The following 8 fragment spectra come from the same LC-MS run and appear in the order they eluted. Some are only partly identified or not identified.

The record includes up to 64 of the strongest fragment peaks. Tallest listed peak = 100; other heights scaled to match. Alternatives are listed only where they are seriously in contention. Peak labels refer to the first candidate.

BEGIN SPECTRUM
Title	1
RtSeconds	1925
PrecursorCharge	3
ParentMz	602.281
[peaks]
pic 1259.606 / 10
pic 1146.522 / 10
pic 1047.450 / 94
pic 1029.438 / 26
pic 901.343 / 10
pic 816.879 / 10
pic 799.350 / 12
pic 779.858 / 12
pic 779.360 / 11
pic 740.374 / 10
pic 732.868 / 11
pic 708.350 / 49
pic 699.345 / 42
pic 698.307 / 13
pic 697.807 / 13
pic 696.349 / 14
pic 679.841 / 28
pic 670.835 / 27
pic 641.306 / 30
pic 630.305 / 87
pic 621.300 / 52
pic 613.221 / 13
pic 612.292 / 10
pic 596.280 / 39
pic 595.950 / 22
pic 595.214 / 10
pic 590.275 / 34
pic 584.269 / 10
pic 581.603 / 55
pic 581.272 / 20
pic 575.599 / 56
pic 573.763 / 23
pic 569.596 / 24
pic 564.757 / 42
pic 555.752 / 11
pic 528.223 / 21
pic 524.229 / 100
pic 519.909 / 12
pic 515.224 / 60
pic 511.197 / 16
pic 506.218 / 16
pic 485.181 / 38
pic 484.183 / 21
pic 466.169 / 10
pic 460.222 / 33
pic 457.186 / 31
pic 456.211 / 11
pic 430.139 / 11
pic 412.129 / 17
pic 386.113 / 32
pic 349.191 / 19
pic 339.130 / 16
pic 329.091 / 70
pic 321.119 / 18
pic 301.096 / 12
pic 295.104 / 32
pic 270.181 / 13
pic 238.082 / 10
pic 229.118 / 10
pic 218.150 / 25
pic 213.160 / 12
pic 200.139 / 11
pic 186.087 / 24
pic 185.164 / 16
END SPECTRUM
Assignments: {"y2": 218.15, "y3": 349.19, "y8": 1047.45, "y8 2+": 524.23, "y9": 1146.52, "y9 2+": 573.76, "y10": 1259.61, "y10 2+": 630.31, "y11 2+": 679.84, "b2": 186.09, "y2-H2O": 200.14, "y4-H2O": 460.22, "y5-H2O": 613.22, "y8-H2O": 1029.44, "y8-H2O 2+": 515.22, "y9-H2O 2+": 564.76, "y10-H2O 2+": 621.30, "y11-H2O 2+": 670.84, "b3-NH3": 329.09, "b4-NH3": 430.14, "b5-H2O": 528.22, "b6-H2O": 641.31, "b7-H2O": 740.37, "parent-H2O 3+": 596.28, "int(VI-CO)": 185.16, "int(VI)": 213.16}
ID: QGC[+57.0215]TVIVPYREEMAK with an aluminium ion in place of three protons (+23.958 Da) (unlocalised)
Est. probability: 0.90

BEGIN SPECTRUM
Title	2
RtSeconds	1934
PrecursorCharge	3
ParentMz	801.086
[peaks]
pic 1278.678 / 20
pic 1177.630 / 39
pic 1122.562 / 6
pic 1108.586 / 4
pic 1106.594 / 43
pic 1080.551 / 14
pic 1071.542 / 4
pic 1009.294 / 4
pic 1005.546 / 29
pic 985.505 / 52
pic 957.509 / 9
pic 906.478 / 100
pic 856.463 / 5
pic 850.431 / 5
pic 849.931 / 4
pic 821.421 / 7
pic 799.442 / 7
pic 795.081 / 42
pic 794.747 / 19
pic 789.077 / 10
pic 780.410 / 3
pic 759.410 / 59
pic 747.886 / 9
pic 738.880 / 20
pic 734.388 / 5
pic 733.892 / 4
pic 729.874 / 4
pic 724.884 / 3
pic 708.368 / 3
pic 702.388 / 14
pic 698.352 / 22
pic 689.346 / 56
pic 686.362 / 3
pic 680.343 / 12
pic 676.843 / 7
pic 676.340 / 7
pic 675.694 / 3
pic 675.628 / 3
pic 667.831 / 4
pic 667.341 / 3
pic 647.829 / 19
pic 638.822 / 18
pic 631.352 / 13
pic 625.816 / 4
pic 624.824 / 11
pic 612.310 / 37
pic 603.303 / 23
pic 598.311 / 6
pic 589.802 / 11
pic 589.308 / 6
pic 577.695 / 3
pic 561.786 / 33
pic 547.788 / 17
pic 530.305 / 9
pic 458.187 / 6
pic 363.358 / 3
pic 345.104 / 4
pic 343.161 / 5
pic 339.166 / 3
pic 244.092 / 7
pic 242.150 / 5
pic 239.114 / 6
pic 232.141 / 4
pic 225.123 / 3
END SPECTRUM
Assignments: {"y2": 232.14, "y5": 530.31, "y6": 631.35, "y7": 702.39, "y8": 759.41, "y9": 906.48, "y10": 1005.55, "y11": 1106.59, "y12": 1177.63, "y13": 1278.68, "y14 2+": 708.37, "b2": 242.15, "b7": 686.36, "b8": 799.44, "b9": 856.46, "b10": 985.51, "b11": 1122.56, "b11 2+": 561.79, "b12 2+": 612.31, "b13 2+": 647.83, "b14 2+": 698.35, "b15 2+": 747.89, "b16 2+": 821.42, "b17 2+": 849.93, "y22-NH3 2+": 1071.54, "b2-NH3": 225.12, "b4-NH3": 339.17, "b12-H2O 2+": 603.30, "b13-H2O 2+": 638.82, "b14-H2O 2+": 689.35, "b15-H2O 2+": 738.88, "a10": 957.51, "parent-H2O 3+": 794.75, "parent-NH3 3+": 795.08, "int(HT)": 239.11, "b17 2+ isotope": 850.43}
ID: IQGGRSSLGEHTATVFGATGQLGR at M+1
Est. probability: 0.99
PTMs: none | Intensity explained: 81% | Bonds covered: 15 of 23 | Residues the ladder does not order: I1-Q2, G3-S7, G20-L22, G23-R24

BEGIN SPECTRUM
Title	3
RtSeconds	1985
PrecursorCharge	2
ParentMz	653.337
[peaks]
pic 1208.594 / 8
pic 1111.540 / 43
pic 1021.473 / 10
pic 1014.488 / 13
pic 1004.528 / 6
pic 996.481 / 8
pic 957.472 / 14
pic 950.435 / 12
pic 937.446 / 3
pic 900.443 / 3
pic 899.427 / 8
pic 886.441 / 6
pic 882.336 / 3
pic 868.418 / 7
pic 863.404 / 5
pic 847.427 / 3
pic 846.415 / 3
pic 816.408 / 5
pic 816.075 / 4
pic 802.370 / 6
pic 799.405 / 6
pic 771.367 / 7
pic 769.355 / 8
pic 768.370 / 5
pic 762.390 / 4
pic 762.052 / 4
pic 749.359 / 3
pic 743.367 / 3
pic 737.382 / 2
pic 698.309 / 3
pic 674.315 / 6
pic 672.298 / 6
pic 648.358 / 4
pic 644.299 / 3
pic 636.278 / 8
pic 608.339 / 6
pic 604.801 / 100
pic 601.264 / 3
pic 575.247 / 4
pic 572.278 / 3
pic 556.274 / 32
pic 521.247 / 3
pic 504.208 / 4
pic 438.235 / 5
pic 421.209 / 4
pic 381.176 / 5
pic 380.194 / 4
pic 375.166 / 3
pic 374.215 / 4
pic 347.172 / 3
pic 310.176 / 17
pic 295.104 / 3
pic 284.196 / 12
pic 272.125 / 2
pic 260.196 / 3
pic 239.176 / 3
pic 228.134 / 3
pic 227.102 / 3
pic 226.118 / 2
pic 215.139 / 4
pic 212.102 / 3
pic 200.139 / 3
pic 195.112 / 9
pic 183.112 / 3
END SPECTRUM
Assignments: {"y3": 374.22, "y4": 521.25, "y5": 636.28, "y6": 749.36, "y7": 863.40, "y8": 950.44, "y9": 1021.47, "b3": 284.20, "y5-CH4SO": 572.28, "y7-CH4SO": 799.41, "y8-CH4SO": 886.44, "y9-CH4SO": 957.47}
ID: GILASNLDM[+15.9949]AQR at M+1
Est. probability: 0.90
PTMs: oxidation on M9 | Intensity explained: 17% | Bonds covered: 7 of 11 | Residues the ladder does not order: G1-L3, A10-R12

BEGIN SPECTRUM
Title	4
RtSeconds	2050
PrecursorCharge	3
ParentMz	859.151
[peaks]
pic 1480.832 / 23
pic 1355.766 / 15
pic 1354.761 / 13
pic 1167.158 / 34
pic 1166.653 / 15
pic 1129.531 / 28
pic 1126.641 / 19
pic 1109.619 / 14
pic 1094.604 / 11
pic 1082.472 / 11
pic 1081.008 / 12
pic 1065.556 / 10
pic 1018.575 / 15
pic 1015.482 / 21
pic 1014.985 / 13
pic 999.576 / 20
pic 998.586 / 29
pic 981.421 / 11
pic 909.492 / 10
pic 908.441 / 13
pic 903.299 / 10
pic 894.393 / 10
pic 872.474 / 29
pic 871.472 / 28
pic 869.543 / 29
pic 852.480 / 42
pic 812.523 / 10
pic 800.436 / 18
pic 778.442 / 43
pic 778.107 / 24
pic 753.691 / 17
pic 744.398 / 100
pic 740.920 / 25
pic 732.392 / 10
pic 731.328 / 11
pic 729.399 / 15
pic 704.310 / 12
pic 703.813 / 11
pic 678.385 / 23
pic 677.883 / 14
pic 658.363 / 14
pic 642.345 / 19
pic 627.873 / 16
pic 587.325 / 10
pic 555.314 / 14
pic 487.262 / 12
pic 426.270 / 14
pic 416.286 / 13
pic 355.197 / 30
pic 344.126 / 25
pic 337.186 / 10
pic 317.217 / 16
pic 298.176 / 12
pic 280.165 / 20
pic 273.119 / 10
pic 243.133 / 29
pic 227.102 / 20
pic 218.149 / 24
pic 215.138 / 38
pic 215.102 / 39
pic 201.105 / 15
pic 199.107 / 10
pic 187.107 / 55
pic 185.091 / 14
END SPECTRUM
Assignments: {"y2": 218.15, "y3": 317.22, "y4": 416.29, "y8": 812.52, "y9": 869.54, "y10": 998.59, "y11": 1126.64, "y12 2+": 627.87, "y14": 1480.83, "y14 2+": 740.92, "y22 2+": 1166.65, "y22 3+": 778.11, "b2": 243.13, "b10": 1094.60, "y9-H2O 2+": 426.27, "y11-NH3": 1109.62, "y11-NH3 2+": 555.31, "b11-H2O 2+": 587.33, "a2": 215.14, "int(PSI-H2O)": 280.17, "int(PSI)": 298.18, "int(PEK-H2O)": 337.19, "int(PEK)": 355.20, "int(PSIKSE)": 642.35, "y22 3+ isotope": 778.44, "y22 2+ isotope": 1167.16}
ID: IEPSIKSEPIPEKQEGPVTVVVAK at M+1
Est. probability: 0.90
PTMs: none | Intensity explained: 42% | Bonds covered: 10 of 23 | Residues the ladder does not order: I1-E2, P3-I10, P11-E12, P17-V20, A23-K24

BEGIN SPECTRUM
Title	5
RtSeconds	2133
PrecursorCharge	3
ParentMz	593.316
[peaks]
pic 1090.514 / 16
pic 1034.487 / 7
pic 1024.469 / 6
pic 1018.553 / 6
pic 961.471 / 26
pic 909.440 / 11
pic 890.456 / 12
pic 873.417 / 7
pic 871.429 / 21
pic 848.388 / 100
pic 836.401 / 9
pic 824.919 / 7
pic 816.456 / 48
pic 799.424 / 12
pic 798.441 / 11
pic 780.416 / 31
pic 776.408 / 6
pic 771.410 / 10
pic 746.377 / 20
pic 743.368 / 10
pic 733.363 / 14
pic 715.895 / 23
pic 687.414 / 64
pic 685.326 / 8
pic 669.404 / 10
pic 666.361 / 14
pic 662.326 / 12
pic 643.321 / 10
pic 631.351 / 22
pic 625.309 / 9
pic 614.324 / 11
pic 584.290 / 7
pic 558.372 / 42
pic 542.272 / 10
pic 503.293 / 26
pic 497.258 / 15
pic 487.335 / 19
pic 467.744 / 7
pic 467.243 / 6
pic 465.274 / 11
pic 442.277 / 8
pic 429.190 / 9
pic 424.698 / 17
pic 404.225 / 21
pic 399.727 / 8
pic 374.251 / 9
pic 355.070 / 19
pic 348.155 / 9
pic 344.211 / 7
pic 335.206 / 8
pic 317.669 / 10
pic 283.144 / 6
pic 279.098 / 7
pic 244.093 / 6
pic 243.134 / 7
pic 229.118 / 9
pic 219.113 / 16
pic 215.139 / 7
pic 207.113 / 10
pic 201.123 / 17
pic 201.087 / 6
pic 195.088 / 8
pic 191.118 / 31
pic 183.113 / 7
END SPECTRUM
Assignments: {"y3": 374.25, "y4": 487.34, "y5": 558.37, "y6": 687.41, "y6 2+": 344.21, "y7": 816.46, "y8 2+": 465.27, "b5": 662.33, "b6": 733.36, "b7": 848.39, "b7 2+": 424.70, "b8": 961.47, "b9": 1090.51, "y2-NH3": 201.12, "y6-H2O": 669.40, "y6-H2O 2+": 335.21, "y7-H2O": 798.44, "y7-NH3": 799.42, "y7-H2O 2+": 399.73, "int(EA)": 201.09, "int(LE-CO)": 215.14, "int(EV)": 229.12, "int(LE)": 243.13}
ID: YNREVADLEEALRAK at M+1
Est. probability: 0.99
PTMs: none | Intensity explained: 49% | Bonds covered: 8 of 14 | Residues the ladder does not order: Y1-V5, R13-K15

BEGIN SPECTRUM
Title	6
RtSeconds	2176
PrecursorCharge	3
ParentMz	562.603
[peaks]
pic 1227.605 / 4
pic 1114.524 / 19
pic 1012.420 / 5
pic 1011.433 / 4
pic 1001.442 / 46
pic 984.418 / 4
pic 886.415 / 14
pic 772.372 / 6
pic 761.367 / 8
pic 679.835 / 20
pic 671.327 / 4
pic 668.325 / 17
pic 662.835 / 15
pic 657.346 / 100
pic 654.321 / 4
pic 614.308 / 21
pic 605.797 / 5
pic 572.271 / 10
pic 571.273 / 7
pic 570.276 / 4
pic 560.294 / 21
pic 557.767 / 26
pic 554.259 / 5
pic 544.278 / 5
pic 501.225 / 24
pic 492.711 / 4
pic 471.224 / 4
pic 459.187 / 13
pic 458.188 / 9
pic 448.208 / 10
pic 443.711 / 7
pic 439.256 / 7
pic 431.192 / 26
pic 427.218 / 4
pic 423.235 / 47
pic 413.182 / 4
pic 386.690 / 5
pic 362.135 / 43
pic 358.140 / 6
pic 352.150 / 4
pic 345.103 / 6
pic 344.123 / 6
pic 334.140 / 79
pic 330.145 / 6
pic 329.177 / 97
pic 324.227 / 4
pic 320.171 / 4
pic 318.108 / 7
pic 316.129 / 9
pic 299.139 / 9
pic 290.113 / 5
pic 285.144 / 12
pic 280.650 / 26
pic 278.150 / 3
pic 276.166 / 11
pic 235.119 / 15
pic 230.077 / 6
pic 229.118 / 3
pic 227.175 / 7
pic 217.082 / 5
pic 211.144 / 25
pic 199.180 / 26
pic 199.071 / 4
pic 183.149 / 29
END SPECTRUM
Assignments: {"y2": 276.17, "y3": 423.24, "y4": 560.29, "y4 2+": 280.65, "y5": 657.35, "y5 2+": 329.18, "y6": 772.37, "y6 2+": 386.69, "y7": 886.42, "y7 2+": 443.71, "y8": 1001.44, "y8 2+": 501.23, "y9": 1114.52, "y9 2+": 557.77, "y10": 1227.61, "y10 2+": 614.31, "y11 2+": 662.84, "b2": 199.07, "b3": 362.14, "b4": 459.19, "b5": 572.27, "y5-H2O 2+": 320.17, "y8-NH3": 984.42, "y8-NH3 2+": 492.71, "y10-NH3 2+": 605.80, "y11-NH3 2+": 654.32, "b3-H2O": 344.12, "b5-H2O": 554.26, "b9-H2O": 1011.43, "b9-NH3": 1012.42, "a3": 334.14, "a4": 431.19, "a5": 544.28, "int(PL-CO)": 183.15, "int(LI-CO)": 199.18, "int(PL)": 211.14, "int(LI)": 227.18, "int(ID)": 229.12, "int(DN)": 230.08, "int(PH)": 235.12, "int(PLI)": 324.23, "int(DND)": 345.10, "int(PLID)": 439.26, "int(IDND)": 458.19, "int(PLIDND)": 668.33}
ID: T[-18.0106]DYPLIDNDPHFTR
Est. probability: 0.50
Other possibilities: TD[-18.0106]YPLIDNDPHFTR (0.35)
The site of the modification is ambiguous.

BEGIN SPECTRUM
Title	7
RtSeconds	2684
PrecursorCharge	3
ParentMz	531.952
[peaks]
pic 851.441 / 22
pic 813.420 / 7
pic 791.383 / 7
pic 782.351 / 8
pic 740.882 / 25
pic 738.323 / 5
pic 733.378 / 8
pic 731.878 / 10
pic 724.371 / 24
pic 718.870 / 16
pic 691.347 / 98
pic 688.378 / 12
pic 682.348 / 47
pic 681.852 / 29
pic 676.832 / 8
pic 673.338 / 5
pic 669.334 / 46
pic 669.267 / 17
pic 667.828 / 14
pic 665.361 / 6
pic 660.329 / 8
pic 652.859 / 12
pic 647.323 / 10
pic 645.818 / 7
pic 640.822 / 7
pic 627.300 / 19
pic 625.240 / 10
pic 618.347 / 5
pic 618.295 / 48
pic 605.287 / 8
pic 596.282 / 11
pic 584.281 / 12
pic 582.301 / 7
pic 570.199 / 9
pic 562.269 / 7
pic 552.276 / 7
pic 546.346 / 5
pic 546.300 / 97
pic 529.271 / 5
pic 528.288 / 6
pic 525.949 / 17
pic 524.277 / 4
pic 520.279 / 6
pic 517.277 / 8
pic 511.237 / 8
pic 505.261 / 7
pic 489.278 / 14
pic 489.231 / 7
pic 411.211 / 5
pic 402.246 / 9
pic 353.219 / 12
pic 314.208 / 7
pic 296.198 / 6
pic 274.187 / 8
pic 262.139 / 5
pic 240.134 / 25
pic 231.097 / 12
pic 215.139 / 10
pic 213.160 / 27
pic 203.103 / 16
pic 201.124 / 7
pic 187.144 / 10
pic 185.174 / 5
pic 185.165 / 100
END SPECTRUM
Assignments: {"y2": 262.14, "y5": 505.26, "y6": 618.35, "y11 2+": 584.28, "y12 2+": 640.82, "y13 2+": 691.35, "y14 2+": 740.88, "b2": 213.16, "b3": 314.21, "y13-H2O 2+": 682.35, "y14-H2O 2+": 731.88, "b3-H2O": 296.20, "a2": 185.17, "parent-H2O 3+": 525.95}
ID: LVTILEAPTLTAADK plus a calcium ion in place of two protons (+37.947 Da), site not determined
Est. probability: 0.90

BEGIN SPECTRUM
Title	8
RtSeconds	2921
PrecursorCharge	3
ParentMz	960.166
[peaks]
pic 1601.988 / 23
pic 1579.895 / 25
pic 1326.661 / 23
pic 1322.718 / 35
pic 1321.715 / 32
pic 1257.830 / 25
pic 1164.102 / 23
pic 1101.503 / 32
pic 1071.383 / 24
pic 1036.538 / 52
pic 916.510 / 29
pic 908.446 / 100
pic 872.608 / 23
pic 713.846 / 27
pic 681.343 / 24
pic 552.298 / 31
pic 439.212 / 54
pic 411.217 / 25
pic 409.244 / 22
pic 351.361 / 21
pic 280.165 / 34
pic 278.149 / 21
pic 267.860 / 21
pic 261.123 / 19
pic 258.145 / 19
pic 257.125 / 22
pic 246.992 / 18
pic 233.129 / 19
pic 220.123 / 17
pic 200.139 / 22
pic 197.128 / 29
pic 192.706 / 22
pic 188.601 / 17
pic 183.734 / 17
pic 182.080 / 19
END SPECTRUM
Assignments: {"y9": 908.45, "y10": 1036.54, "y13": 1321.72, "b4": 439.21, "b5": 552.30, "b6": 681.34, "b10": 1101.50, "b13-NH3 2+": 713.85, "a4": 411.22, "y13 isotope": 1322.72}
ID: GIMHIEASDFLTQIATLKPTGSNAFSK at M+1
Est. probability: 0.90
PTMs: none | Intensity explained: 42% | Bonds covered: 7 of 26 | Residues the ladder does not order: G1-H4, A7-F10, L11-I14, A15-L17, P19-K27

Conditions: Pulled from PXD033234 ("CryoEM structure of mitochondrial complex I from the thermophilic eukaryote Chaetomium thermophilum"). Taxon: Thermochaetoides thermophila. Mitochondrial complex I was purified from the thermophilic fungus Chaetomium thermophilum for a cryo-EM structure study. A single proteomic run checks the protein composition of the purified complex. Purified complex I reduced with TCEP, alkylated with IAA, digested on S-Trap, C18 desalted; nanoLC on 50 cm C18 column, 45 min gradient, Orbitrap Fusion Lumos data-dependent HCD. Sample details: material: purified mitochondrial complex I. The peptides come from proteins digested with trypsin. Run on Orbitrap Fusion Lumos, fragmented with HCD.